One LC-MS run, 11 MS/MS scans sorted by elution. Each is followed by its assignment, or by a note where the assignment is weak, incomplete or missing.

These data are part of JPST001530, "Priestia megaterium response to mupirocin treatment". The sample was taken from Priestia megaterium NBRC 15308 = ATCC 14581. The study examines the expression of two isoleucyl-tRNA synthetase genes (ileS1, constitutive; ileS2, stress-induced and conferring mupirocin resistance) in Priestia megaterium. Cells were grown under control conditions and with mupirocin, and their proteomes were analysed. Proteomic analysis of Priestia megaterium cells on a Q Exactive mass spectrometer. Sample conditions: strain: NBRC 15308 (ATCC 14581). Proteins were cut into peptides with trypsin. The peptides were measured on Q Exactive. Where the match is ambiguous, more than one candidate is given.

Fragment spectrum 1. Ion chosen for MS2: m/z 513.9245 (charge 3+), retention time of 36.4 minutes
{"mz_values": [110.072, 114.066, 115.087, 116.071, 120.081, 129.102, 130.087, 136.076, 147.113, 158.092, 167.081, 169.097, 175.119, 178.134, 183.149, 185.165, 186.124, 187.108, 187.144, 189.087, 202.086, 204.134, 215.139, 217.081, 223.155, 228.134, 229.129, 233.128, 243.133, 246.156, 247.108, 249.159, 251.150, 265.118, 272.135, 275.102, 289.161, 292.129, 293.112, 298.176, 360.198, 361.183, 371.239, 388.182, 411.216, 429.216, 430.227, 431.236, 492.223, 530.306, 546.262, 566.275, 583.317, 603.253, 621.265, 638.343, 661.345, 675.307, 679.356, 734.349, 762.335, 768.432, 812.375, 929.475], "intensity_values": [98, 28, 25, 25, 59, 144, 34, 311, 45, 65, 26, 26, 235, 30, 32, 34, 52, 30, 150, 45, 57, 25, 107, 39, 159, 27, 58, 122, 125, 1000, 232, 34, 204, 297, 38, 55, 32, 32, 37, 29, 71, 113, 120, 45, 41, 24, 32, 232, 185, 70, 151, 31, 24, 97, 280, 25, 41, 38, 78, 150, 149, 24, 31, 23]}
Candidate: HIPISMVSEDAANR - 99%
Calculated monoisotopic mass: 1538.7511 Da; Intensity explained: 32%; Protein: cysteine-S-conjugate beta-lyase (patB, A0A0B6AXU4)
Fragment ions: imm(H) = 110.072, y1-17 = 158.092, y1 = 175.119, a2 = 223.155, b2 = 251.150, y5-17^2 = 265.118, y2-17 = 272.135, y2 = 289.161, PIS internal = 298.176, y3 = 360.198, PISM internal = 429.216, y4 = 431.236, b5-18 = 530.306, y5 = 546.262, b6-18 = 661.345, y6 = 675.307, b6 = 679.356, y7 = 762.335
Probably mixed in: EYLEMDAR, charge 2, m/z 513.73; its peaks: y2 = 246.156, b2 = 293.112, y3 = 361.183, y4 = 492.223, y5 = 621.265, y6 = 734.349

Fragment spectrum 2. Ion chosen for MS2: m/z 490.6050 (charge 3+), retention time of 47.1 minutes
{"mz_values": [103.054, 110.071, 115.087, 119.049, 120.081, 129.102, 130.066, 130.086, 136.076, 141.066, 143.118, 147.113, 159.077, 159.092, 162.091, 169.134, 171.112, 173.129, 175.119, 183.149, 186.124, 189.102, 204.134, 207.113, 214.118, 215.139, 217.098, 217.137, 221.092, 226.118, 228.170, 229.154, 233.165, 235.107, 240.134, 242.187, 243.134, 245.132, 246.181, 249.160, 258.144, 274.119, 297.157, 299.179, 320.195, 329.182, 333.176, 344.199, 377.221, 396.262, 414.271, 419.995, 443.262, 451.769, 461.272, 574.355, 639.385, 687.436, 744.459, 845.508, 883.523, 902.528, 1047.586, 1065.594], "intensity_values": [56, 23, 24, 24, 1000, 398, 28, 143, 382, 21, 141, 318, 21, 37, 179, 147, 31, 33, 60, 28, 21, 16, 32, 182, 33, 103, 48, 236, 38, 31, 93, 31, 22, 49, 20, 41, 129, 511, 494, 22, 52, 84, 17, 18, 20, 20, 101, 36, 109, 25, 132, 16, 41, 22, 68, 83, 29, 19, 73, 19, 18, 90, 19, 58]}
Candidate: FSGIYGTGIIKGEK - 99%
Calculated monoisotopic mass: 1468.7926 Da; Intensity explained: 56%; Protein: Peptidyl-tRNA hydrolase (pth, A0A0B6AAJ9)
Fragment ions: imm(F) = 120.081, y1-18 = 129.102, y2-17^2 = 130.066, y1-17 = 130.086, imm(Y) = 136.076, GT-18 internal = 141.066, GI-28 internal = 143.118, y1 = 147.113, GT internal = 159.077, GI internal = 171.112, KG internal = 186.124, a2 = 207.113, b2-18 = 217.098, YG internal = 221.092, b2 = 235.107, IK internal = 242.187, y2-18 = 258.144, b3-18 = 274.119, GTGI internal = 329.182, y3 = 333.176, y4-18 = 443.262, y9^2 = 451.769, y4 = 461.272, y5 = 574.355, y6 = 687.436, y7 = 744.459, y8 = 845.508, y9 = 902.528, y10-18 = 1047.586, y10 = 1065.594

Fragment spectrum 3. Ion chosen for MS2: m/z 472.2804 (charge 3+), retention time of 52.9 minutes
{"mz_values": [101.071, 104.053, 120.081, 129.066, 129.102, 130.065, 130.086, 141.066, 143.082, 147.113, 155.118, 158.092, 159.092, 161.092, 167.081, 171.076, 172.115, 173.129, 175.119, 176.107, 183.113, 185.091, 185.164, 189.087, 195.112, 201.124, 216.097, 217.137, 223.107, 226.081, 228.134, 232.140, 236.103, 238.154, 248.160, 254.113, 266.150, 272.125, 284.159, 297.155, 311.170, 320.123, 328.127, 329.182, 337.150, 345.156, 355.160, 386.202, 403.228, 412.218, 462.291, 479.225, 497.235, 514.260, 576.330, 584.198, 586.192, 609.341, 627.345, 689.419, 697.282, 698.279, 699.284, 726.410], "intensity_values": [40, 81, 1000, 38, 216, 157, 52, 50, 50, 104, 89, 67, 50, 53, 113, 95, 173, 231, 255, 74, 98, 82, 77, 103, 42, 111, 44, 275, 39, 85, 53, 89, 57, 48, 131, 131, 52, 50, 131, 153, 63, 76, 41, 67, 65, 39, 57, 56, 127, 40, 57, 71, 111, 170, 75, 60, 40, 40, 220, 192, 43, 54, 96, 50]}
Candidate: KGEAQLVINTLTK - 99%
Calculated monoisotopic mass: 1413.8191 Da; Intensity explained: 27%; Protein: Carbamoyl phosphate synthase large chain (carB, A0A0B6AD44)
Fragment ions: imm(Q) = 101.071, y1-18 = 129.102, y1-17 = 130.086, y1 = 147.113, b4-17^2 = 185.091, y2 = 248.160, b3-18 = 297.155, INT-18 internal = 311.170, INT internal = 329.182, b4 = 386.202, y4 = 462.291, b5-17 = 497.235, b5 = 514.260, y5 = 576.330, b6 = 627.345, y6 = 689.419, b7 = 726.410

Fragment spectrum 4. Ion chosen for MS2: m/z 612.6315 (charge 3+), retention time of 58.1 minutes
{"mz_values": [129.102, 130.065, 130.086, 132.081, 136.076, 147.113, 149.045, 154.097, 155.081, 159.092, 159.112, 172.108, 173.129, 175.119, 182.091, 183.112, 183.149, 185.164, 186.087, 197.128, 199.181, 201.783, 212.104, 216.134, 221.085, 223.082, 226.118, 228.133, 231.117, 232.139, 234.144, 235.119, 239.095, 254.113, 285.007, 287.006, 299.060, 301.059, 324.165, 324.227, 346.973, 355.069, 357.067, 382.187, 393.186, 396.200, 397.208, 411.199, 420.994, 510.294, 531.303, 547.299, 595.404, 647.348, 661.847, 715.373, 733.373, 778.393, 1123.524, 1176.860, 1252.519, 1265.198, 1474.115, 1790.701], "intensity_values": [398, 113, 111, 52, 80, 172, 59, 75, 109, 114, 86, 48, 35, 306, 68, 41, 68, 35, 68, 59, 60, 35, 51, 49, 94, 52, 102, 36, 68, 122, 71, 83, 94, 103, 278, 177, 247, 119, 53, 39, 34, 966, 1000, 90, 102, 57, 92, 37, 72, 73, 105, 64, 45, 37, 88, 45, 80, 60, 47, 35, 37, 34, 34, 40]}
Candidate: QAAASVGQCELMHIYSK - 90%
Calculated monoisotopic mass: 1834.8706 Da; Intensity explained: 20%; Protein: Glutamate 5-kinase (proB, A0A0B6AR31)
Fragment ions: y1-18 = 129.102, y1-17 = 130.086, imm(Y) = 136.076, y1 = 147.113, a2 = 172.108, b2-18 = 182.091, y2-18 = 216.134, y2 = 234.144, b3-17 = 254.113, b4-18 = 324.165, y3 = 397.208, b5-18 = 411.199, y4 = 510.294, y5 = 647.348, y6 = 778.393, y9 = 1123.524

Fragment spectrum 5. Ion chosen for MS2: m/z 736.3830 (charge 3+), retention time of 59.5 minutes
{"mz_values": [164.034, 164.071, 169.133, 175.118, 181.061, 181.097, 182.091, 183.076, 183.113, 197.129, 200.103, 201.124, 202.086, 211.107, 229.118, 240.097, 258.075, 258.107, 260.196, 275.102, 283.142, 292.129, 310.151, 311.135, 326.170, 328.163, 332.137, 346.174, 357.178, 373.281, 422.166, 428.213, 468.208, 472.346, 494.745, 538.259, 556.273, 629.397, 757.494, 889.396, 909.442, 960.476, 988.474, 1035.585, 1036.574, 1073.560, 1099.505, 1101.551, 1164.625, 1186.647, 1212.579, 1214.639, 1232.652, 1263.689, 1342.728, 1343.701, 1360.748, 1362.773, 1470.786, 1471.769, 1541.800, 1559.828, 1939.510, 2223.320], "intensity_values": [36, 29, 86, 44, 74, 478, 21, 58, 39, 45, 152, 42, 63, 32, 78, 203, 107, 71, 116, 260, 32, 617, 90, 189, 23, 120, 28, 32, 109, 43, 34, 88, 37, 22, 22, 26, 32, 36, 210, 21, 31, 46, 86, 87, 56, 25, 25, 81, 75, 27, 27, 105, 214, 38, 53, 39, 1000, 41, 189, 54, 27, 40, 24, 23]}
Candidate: YQVEQAQPVEYDREVLLK - 99%
Calculated monoisotopic mass: 2206.1270 Da; Intensity explained: 62%; Protein: Gluconeogenesis factor (BG04_2052, A0A0B6AR37)
Fragment ions: PV-28 internal = 169.133, PV internal = 197.129, QA internal = 200.103, VE-28 internal = 201.124, VE-18 internal = 211.107, VE internal = 229.118, EQ-18 internal = 240.097, EQ internal = 258.107, y2 = 260.196, b2-17 = 275.102, b2 = 292.129, PVE internal = 326.170, QAQ internal = 328.163, QVE internal = 357.178, y3 = 373.281, VEQA internal = 428.213, y4 = 472.346, y6 = 757.494, y8 = 1035.585, y9 = 1164.625, y10 = 1263.689, y11-18 = 1342.728, y11-17 = 1343.701, y11 = 1360.748, y12-18 = 1470.786, y12-17 = 1471.769, y13 = 1559.828

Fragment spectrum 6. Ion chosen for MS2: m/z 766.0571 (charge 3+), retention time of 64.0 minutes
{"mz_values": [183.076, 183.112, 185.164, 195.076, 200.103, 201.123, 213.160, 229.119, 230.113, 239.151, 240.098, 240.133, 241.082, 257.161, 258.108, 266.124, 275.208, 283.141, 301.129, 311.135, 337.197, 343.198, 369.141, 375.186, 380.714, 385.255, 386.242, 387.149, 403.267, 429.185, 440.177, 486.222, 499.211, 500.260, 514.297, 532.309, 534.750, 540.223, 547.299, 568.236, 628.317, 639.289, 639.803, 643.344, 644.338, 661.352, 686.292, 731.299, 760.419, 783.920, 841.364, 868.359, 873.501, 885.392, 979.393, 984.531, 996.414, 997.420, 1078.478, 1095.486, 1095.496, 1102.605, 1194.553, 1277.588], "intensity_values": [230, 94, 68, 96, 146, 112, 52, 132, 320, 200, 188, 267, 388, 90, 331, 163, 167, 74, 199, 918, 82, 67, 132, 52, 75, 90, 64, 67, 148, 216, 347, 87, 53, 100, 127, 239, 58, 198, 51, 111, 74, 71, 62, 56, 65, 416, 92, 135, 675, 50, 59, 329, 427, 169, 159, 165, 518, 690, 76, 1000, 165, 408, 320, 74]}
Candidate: (pyro)-QAQEQYHQVVTQLVEEQKK - 99%
Calculated monoisotopic mass: 2295.1495 Da; Intensity explained: 76%; Protein: Polyhydroxyalkanoic acid inclusion protein PhaP (phaP, A0A0B6AN77)
Fragment ions: b2 = 183.076, VT-18 internal = 183.112, LV-28 internal = 185.164, AQ internal = 200.103, VT internal = 201.123, LV internal = 213.160, VE internal = 229.119, TQ internal = 230.113, QE-18 internal = 240.098, QK internal = 257.161, QE internal = 258.108, HQ internal = 266.124, y2 = 275.208, a3 = 283.141, YH internal = 301.129, b3 = 311.135, TQL internal = 343.198, EEQ-18 internal = 369.141, y6^2 = 380.714, y3-18 = 385.255, y3-17 = 386.242, EEQ internal = 387.149, y3 = 403.267, QYH internal = 429.185, b4 = 440.177, VEEQ internal = 486.222, y4-18 = 514.297, y4 = 532.309, b5 = 568.236, y5-18 = 643.344, y5 = 661.352, b6 = 731.299, y6 = 760.419, b7 = 868.359, y7 = 873.501, b8-17 = 979.393, y8-17 = 984.531, b8 = 996.414, b9 = 1095.486, y9 = 1102.605, b10 = 1194.553, b11-18 = 1277.588

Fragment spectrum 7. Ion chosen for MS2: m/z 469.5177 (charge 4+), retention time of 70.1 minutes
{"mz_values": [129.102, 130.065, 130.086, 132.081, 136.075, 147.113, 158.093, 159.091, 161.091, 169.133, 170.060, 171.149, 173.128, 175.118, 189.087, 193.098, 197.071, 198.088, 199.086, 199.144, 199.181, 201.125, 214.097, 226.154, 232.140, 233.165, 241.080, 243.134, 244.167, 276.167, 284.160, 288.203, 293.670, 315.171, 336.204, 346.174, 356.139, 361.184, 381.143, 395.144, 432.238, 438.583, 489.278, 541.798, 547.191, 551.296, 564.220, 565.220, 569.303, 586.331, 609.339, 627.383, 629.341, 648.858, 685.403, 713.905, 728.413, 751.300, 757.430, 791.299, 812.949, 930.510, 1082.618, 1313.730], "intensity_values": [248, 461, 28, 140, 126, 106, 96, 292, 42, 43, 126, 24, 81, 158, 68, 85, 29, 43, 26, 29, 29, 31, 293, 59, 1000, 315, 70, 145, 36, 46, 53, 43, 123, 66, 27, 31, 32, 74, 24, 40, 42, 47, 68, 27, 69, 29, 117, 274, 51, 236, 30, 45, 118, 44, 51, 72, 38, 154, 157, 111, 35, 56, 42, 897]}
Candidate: FLTSLPVRFEVPKEGR - 99%
Calculated monoisotopic mass: 1874.0414 Da; Intensity explained: 50%; Protein: YmdB-like family protein (BG04_1034, A0A0B6AEQ0)
Fragment ions: y1-17 = 158.093, TS-28 internal = 161.091, SL-28 internal = 173.128, y1 = 175.118, TS internal = 189.087, SL internal = 201.125, PK internal = 226.154, y2 = 232.140, a2 = 233.165, y5^2 = 293.670, y3 = 361.184, y11^3 = 438.583, y4 = 489.278, y5-17 = 569.303, y5 = 586.331, PVRFE internal = 629.341, y11-17^2 = 648.858, y6 = 685.403, y12^2 = 713.905, PVRFEV internal = 728.413, y13^2 = 757.430, y11 = 1313.730

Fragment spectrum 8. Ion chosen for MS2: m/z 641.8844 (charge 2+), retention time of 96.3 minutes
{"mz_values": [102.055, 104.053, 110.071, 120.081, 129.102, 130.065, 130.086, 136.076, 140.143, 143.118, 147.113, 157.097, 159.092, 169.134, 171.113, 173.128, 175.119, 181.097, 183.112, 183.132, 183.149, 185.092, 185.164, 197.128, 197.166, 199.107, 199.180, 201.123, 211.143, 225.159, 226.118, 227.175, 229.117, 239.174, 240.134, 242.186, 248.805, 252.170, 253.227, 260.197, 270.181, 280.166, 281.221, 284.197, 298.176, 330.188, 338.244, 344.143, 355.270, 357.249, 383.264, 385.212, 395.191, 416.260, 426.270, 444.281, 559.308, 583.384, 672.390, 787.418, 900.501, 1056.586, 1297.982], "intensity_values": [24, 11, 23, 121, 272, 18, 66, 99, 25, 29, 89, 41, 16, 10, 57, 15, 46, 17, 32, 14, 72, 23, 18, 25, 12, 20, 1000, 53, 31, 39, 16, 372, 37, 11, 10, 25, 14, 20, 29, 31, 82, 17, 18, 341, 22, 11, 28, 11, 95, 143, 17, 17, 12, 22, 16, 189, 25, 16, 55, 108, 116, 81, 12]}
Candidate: LLGVLDIDSPIK - 99%
Calculated monoisotopic mass: 1281.7544 Da; Intensity explained: 81%; Protein: GAF domain protein (BG04_1799, A0A0B6ARN4)
Fragment ions: y1-18 = 129.102, y1-17 = 130.086, LG-28 internal = 143.118, y1 = 147.113, GV internal = 157.097, LG internal = 171.113, PI-28 internal = 183.149, SP internal = 185.092, a2 = 199.180, LD-28 internal = 201.123, PI internal = 211.143, b2 = 227.175, LD internal = 229.117, y2-18 = 242.186, y2 = 260.197, LGV internal = 270.181, SPI-18 internal = 280.166, b3 = 284.197, SPI internal = 298.176, DID internal = 344.143, a4 = 355.270, y3 = 357.249, b4 = 383.264, y4-18 = 426.270, y4 = 444.281, y5 = 559.308, y6 = 672.390, y7 = 787.418, y8 = 900.501, y10 = 1056.586

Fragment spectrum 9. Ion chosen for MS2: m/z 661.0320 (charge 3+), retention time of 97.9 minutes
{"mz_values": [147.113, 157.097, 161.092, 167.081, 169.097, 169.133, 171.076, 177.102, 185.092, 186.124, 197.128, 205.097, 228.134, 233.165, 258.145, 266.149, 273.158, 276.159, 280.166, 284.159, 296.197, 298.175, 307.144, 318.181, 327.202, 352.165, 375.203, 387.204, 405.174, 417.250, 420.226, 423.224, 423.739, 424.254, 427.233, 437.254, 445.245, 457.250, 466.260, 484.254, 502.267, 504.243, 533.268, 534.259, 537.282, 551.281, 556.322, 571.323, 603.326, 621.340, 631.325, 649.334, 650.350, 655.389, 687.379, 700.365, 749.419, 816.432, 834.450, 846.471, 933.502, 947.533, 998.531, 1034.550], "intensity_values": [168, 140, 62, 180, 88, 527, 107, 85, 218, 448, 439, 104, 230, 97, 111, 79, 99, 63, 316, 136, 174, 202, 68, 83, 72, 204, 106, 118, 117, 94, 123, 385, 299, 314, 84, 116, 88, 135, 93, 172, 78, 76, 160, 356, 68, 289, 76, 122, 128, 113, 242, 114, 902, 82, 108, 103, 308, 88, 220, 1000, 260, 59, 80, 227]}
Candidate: GKPSIFGFITSPVVQFEK - 99%
Calculated monoisotopic mass: 1980.0720 Da; Intensity explained: 82%; Protein: Yip1 domain protein (BG04_3112, A0A0B6A906)
Fragment ions: y1 = 147.113, PS-28 internal = 157.097, PS-18 internal = 167.081, b2-17 = 169.097, PV-28 internal = 169.133, FG-28 internal = 177.102, PS internal = 185.092, b2 = 186.124, PV internal = 197.128, FG internal = 205.097, VQ internal = 228.134, y2-18 = 258.145, b3-17 = 266.149, y2 = 276.159, PSI-18 internal = 280.166, SPV internal = 284.159, PVV internal = 296.197, PSI internal = 298.175, IFG internal = 318.181, VVQ internal = 327.202, FGF internal = 352.165, VQF internal = 375.203, QFE internal = 405.174, y3 = 423.224, y7^2 = 423.739, PVVQ internal = 424.254, PSIF internal = 445.245, PSIFG internal = 502.267, VQFE internal = 504.243, y4-18 = 533.268, y4-17 = 534.259, y4 = 551.281, PVVQF internal = 571.323, PSIFGF internal = 649.334, y5 = 650.350, b7 = 687.379, PVVQFE internal = 700.365, y6 = 749.419, b8-18 = 816.432, b8 = 834.450, y7 = 846.471, y8 = 933.502, b9 = 947.533, y9 = 1034.550

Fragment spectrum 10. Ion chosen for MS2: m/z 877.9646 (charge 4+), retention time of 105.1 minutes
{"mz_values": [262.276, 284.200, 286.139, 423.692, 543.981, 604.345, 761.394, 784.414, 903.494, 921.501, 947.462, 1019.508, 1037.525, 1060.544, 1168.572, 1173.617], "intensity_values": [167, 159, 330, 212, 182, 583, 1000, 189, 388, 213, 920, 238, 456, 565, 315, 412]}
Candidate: VQVEHTITEMITGIDIVQSQILIADGYGLHSK - 60%
Fragment ions: GID internal = 286.139, y7 = 761.394, y17^2 = 921.501, y9 = 947.462, b9-18 = 1019.508, b9 = 1037.525, y10 = 1060.544, b10 = 1168.572, y11 = 1173.617

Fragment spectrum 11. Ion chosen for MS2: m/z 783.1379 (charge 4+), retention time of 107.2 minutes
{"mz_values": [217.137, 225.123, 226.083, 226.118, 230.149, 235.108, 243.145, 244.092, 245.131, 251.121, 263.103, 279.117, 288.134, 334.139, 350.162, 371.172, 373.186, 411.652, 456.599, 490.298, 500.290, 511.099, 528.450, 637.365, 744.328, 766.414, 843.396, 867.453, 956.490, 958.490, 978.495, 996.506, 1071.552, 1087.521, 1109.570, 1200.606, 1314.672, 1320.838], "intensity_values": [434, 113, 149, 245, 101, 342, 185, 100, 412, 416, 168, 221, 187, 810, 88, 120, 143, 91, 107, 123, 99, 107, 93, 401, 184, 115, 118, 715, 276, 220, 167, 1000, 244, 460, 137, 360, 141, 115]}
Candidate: ADFMLMLVRPTMEELNEIETEFNKTK - 90%
Calculated monoisotopic mass: 3128.5232 Da; Intensity explained: 38%; Protein: Coproheme decarboxylase (chdC, A0A0B6A7I7)
Fragment ions: y2-18 = 230.149, b3 = 334.139, y4 = 490.298, y5 = 637.365, y6 = 766.414, y7 = 867.453, y8-18 = 978.495, y8 = 996.506, y9 = 1109.570